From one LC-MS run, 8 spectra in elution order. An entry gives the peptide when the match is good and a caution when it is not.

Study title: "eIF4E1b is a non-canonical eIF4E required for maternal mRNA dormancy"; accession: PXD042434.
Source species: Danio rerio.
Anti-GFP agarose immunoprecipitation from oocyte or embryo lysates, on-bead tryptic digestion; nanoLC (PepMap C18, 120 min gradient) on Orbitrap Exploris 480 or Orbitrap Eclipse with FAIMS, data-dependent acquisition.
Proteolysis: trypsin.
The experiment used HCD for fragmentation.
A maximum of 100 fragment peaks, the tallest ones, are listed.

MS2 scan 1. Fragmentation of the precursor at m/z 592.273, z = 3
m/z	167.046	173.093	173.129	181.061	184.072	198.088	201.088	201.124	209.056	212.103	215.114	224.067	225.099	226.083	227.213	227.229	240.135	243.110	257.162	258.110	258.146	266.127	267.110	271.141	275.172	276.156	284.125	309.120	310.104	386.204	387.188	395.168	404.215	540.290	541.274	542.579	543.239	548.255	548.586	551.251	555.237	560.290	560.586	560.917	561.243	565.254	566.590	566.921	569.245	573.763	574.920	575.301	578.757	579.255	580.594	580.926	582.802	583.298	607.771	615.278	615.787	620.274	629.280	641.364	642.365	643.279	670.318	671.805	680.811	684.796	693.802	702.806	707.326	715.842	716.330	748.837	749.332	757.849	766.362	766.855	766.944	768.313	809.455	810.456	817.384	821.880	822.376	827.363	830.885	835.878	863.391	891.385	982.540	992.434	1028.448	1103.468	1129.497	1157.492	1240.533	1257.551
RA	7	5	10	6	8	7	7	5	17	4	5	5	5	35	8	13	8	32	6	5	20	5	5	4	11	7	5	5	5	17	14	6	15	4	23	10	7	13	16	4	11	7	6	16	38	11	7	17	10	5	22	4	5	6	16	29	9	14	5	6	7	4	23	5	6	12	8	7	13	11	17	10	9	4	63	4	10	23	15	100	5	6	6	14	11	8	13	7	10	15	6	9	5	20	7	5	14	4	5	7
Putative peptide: NQTAEREEFEHQ[Deamidated]QK
Posterior probability: 0.75
Other contenders: NQTAEREEFEHQQ[Deamidated]K, 0.20
Matched peaks (top candidate): 215.114 -> a2 | 225.099 -> b2-H2O | 226.083 -> b2-NH3 | 243.110 -> b2 | 257.162 -> y2-H2O | 258.146 -> y2-NH3 | 271.141 -> y4^2+ | 275.172 -> y2 | 386.204 -> y3-H2O | 387.188 -> y3-NH3 | 395.168 -> HQ[Deamidated]Q internal | 404.215 -> y3 | 541.274 -> y4 | 670.318 -> y5 | 671.805 -> y10-H2O^2+ | 680.811 -> y10^2+ | 707.326 -> y11-H2O^2+ | 716.330 -> y11^2+ | 757.849 -> y12-H2O^2+ | 766.855 -> y12^2+ | 817.384 -> y6 | 821.880 -> y13-H2O^2+ | 822.376 -> y13-NH3^2+ | 830.885 -> y13^2+

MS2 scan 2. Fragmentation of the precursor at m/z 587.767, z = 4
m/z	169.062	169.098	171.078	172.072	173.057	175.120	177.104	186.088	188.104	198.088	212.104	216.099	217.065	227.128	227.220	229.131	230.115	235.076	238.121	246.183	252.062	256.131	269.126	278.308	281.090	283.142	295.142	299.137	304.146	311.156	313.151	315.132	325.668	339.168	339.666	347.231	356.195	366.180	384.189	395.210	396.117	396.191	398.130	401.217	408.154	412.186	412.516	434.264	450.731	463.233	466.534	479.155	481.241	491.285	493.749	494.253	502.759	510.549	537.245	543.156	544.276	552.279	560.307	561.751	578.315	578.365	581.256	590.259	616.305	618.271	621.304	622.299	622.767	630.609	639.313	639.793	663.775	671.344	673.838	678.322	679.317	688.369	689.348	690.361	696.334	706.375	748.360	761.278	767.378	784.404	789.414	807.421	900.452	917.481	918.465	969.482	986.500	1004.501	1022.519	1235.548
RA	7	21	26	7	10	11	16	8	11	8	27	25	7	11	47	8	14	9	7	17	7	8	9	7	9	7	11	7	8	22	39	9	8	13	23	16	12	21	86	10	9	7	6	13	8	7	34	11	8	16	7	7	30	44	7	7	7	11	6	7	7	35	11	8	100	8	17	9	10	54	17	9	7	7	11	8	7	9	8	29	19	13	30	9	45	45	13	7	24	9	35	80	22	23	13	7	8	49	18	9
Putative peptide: unidentified

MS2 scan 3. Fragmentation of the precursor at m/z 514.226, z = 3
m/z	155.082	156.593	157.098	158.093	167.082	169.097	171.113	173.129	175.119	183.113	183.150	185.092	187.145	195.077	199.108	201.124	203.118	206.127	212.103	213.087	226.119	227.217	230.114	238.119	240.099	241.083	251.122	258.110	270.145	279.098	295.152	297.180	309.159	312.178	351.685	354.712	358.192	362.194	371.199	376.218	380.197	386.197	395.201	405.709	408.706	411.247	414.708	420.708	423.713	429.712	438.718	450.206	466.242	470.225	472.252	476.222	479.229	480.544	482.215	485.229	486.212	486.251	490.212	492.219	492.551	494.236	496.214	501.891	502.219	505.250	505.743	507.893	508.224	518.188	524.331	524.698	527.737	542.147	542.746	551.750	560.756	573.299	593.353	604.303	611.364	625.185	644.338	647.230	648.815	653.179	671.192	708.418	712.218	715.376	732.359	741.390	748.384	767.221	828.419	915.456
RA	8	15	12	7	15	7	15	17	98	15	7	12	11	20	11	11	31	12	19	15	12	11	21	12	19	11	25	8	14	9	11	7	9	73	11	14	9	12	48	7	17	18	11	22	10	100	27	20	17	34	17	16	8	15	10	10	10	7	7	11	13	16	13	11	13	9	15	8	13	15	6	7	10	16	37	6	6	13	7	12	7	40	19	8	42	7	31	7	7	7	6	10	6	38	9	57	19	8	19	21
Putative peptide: not identified

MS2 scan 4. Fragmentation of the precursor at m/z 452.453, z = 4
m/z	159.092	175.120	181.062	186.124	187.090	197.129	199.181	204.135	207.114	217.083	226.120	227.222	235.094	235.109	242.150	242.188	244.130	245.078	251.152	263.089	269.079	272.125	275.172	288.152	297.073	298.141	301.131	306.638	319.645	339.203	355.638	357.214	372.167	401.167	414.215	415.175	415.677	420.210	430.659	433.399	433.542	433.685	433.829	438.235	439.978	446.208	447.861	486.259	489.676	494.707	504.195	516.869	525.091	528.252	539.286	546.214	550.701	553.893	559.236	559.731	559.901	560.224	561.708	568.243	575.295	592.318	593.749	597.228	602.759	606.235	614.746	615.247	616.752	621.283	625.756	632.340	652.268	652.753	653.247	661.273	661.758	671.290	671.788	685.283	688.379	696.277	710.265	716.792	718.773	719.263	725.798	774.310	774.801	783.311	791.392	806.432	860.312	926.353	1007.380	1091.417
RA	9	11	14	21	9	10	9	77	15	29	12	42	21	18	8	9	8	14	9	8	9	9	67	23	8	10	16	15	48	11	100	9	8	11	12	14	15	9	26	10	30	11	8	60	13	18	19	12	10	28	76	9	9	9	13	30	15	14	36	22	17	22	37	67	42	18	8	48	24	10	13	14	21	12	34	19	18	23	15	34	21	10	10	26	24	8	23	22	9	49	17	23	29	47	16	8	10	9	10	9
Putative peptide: LKDEADFC[Methylthio]IIHYAGK plus a calcium ion in place of two protons (+37.947 Da), site not determined
Posterior probability: 0.40
Other contenders: another sequence or form, 0.60
Matched peaks: 186.124 -> y2-H2O | 204.135 -> y2 | 242.188 -> b2 | 275.172 -> y3 | 288.152 -> y5^2+ | 339.203 -> b3-H2O | 355.638 -> b6^2+ | 357.214 -> b3 | 372.167 -> HYA internal | 414.215 -> IHY internal | 438.235 -> y4 | 486.259 -> b4 | 539.286 -> b5-H2O | 575.295 -> y5 | 616.752 -> b10^2+ | 625.756 -> y10^2+ | 652.268 -> y11-H2O^2+ | 661.273 -> y11^2+ | 685.283 -> b11^2+ | 688.379 -> y6 | 710.265 -> b6 | 716.792 -> y12-H2O^2+ | 725.798 -> y12^2+ | 774.310 -> y13-H2O^2+ | 774.801 -> y13-NH3^2+ | 783.311 -> y13^2+

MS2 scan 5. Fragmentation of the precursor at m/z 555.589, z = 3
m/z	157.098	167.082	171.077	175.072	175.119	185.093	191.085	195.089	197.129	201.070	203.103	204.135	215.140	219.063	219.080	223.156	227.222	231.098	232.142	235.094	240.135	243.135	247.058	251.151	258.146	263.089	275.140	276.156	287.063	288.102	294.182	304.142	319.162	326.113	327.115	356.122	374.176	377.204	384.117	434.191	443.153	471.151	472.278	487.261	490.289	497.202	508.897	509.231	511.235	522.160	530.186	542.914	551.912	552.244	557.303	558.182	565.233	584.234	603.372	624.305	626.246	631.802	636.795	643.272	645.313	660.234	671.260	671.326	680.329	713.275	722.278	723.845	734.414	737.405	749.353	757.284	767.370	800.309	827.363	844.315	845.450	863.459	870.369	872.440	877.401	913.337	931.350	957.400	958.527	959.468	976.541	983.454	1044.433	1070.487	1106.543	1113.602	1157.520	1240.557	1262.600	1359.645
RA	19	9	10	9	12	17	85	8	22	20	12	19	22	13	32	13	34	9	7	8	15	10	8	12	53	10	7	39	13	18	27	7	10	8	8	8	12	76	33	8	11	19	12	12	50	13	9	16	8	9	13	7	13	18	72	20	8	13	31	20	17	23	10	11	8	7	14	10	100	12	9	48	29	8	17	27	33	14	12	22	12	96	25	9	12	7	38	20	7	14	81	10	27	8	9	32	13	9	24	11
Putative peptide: MSSPC[+45.9877]HIEMILTEK
Posterior probability: 0.90
Matched peaks: 157.098 -> SP-CO internal | 167.082 -> SP-H2O internal | 175.072 -> SS internal | 185.093 -> SP internal | 191.085 -> a2 | 197.129 -> LT-H2O internal | 201.070 -> b2-H2O | 203.103 -> TE-CO internal | 215.140 -> LT internal | 219.063 -> PC[+45.9877]-CO internal | 219.080 -> b2 | 223.156 -> HI-CO internal | 231.098 -> TE internal | 243.135 -> IE internal | 247.058 -> PC[+45.9877] internal | 251.151 -> HI internal | 258.146 -> y2-H2O | 276.156 -> y2 | 287.063 -> C[+45.9877]H internal | 288.102 -> b3-H2O | 374.176 -> IEM internal | 377.204 -> y3 | 384.117 -> PC[+45.9877]H internal | 471.151 -> SPC[+45.9877]H internal | 472.278 -> y4-H2O | 487.261 -> IEMI internal | 490.289 -> y4 | 497.202 -> PC[+45.9877]HI internal | 511.235 -> HIEM internal | 557.303 -> y9^2+ | 603.372 -> y5 | 626.246 -> PC[+45.9877]HIE internal | 631.802 -> y10^2+ | 671.326 -> y11-H2O^2+ | 680.329 -> y11^2+ | 723.845 -> y12^2+ | 734.414 -> y6 | 757.284 -> PC[+45.9877]HIEM internal | 845.450 -> y7-H2O | 863.459 -> y7 | 913.337 -> b8-H2O | 931.350 -> b8 | 958.527 -> y8-H2O | 976.541 -> y8 | 1113.602 -> y9 | 1262.600 -> y10 | 1359.645 -> y11

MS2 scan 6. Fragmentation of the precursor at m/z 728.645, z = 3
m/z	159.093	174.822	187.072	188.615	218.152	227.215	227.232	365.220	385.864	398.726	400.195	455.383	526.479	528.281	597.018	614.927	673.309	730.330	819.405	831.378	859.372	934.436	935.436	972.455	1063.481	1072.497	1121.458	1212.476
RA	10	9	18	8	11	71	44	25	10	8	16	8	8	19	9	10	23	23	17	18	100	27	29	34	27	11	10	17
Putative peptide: RQDWSGELC[+45.9877]EN[+0.9840]GSFYFAK
Posterior probability: 0.90
Matched peaks: 159.093 -> imm. W | 187.072 -> GE internal | 218.152 -> y2 | 365.220 -> y3 | 400.195 -> b3 | 528.281 -> y4 | 673.309 -> b5 | 730.330 -> b6 | 819.405 -> y7 | 831.378 -> a7 | 859.372 -> b7 | 934.436 -> y8 | 935.436 -> y8 isotope | 972.455 -> b8 | 1063.481 -> y9 | 1121.458 -> b9 | 1212.476 -> y10

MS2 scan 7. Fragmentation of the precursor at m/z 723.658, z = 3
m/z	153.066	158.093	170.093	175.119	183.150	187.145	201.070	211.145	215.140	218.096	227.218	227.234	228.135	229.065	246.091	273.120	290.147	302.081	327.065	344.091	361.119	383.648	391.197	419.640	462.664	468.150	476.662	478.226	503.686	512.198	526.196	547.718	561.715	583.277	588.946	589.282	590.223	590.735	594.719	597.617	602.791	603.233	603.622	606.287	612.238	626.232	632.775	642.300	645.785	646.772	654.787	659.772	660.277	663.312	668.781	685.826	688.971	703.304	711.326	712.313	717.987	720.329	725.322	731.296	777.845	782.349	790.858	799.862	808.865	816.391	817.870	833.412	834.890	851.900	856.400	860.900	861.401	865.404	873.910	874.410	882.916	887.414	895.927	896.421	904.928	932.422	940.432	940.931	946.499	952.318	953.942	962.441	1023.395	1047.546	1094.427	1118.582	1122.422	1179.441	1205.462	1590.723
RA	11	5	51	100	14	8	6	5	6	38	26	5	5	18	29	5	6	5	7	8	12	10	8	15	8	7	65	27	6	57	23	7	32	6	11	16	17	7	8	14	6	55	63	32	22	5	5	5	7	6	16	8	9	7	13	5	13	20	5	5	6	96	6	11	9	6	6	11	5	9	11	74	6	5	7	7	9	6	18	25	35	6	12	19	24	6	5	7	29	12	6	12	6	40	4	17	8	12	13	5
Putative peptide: NMDPLNDNVATLLNQSTDR, carrying a calcium ion in place of two protons (+37.947 Da) at an undetermined site
Posterior probability: 0.90
Matched peaks: 158.093 -> y1-NH3 | 175.119 -> y1 | 183.150 -> PL-CO internal | 187.145 -> TL-CO internal | 211.145 -> PL internal | 215.140 -> TL internal | 218.096 -> a2 | 228.135 -> LN internal | 229.065 -> b2-NH3 | 246.091 -> b2 | 273.120 -> y2-NH3 | 290.147 -> y2 | 344.091 -> b3-NH3 | 361.119 -> b3 | 391.197 -> y3 | 478.226 -> y4 | 603.622 -> y16^3+ | 606.287 -> y5 | 703.304 -> y6-NH3 | 717.987 -> parent-NH3^3+ | 720.329 -> y6 | 790.858 -> y14-H2O^2+ | 799.862 -> y14^2+ | 816.391 -> y7-NH3 | 833.412 -> y7 | 856.400 -> y15^2+ | 895.927 -> y16-H2O^2+ | 896.421 -> y16-NH3^2+ | 904.928 -> y16^2+ | 946.499 -> y8 | 952.318 -> b8 | 962.441 -> y17^2+ | 1047.546 -> y9 | 1094.427 -> a10 | 1118.582 -> y10 | 1122.422 -> b10 | 1205.462 -> b11-H2O

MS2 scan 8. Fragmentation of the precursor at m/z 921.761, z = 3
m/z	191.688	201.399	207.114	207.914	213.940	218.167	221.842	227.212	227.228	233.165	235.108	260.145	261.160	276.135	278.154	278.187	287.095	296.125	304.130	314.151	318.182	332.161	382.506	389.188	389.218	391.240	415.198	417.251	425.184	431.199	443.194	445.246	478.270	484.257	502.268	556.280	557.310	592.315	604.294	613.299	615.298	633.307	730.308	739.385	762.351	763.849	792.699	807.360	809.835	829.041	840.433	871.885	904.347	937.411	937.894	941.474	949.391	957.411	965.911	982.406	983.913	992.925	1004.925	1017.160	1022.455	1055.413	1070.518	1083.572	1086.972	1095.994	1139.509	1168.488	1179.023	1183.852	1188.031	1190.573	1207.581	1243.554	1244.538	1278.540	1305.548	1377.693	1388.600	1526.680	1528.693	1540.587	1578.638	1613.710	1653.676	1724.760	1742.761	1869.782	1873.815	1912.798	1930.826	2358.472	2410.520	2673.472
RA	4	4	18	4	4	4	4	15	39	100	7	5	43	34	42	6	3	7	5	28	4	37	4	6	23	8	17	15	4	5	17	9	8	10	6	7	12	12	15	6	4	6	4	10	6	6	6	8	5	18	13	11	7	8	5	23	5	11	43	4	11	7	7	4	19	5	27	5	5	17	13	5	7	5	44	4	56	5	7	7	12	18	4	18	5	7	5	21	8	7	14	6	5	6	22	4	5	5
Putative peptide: LFQPSFLGMESC[+45.9877]GIHETTFNSIMK
Posterior probability: 0.90
Matched peaks: 207.114 -> SF-CO internal | 233.165 -> a2 | 235.108 -> SF internal | 260.145 -> y2-H2O | 261.160 -> b2 | 276.135 -> FQ internal | 278.154 -> y2 | 314.151 -> PSF-H2O internal | 318.182 -> FLG internal | 332.161 -> PSF internal | 389.218 -> b3 | 391.240 -> y3 | 431.199 -> LGME internal | 445.246 -> PSFL internal | 478.270 -> y4 | 502.268 -> PSFLG internal | 556.280 -> b5-NH3 | 592.315 -> y5 | 604.294 -> y10^2+ | 633.307 -> PSFLGM internal | 739.385 -> y6 | 763.849 -> y13^2+ | 807.360 -> y14^2+ | 840.433 -> y7 | 871.885 -> y15^2+ | 937.411 -> y16^2+ | 941.474 -> y8 | 957.411 -> y17-NH3^2+ | 965.911 -> y17^2+ | 1022.455 -> y18^2+ | 1070.518 -> y9 | 1086.972 -> y19-H2O^2+ | 1095.994 -> y19^2+ | 1139.509 -> y20^2+ | 1179.023 -> y21-H2O^2+ | 1188.031 -> y21^2+ | 1190.573 -> y10-NH3 | 1207.581 -> y10 | 1243.554 -> b22^2+ | 1377.693 -> y12 | 1526.680 -> y13 | 1613.710 -> y14 | 1724.760 -> y15-H2O | 1742.761 -> y15 | 1873.815 -> y16 | 1912.798 -> y17-H2O | 1930.826 -> y17